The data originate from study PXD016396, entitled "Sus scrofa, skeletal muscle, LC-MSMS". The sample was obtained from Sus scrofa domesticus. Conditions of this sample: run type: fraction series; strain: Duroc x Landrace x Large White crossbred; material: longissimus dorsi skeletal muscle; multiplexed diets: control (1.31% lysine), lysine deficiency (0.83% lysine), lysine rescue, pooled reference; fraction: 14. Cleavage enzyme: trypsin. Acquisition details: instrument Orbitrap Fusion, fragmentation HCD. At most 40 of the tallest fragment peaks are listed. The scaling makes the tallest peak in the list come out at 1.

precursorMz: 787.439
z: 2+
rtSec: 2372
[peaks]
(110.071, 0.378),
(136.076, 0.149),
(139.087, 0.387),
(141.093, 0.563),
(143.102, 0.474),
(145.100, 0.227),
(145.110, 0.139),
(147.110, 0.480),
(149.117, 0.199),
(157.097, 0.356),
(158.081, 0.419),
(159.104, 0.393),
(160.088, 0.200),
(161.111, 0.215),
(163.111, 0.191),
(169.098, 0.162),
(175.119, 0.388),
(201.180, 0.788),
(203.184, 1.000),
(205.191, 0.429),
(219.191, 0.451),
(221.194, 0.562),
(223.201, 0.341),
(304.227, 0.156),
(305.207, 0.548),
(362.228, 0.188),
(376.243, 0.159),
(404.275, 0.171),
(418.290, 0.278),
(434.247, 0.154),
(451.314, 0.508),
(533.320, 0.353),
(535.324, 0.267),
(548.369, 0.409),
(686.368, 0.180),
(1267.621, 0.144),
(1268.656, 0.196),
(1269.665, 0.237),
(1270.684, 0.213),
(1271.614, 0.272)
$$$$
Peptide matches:
1. [+304.2054]-LDFGNSQGK[+304.2054]	55%
Observed mass: 1572.863 Da
Peak labels: 451.314 y1 | 418.290 b1 | 533.320 b2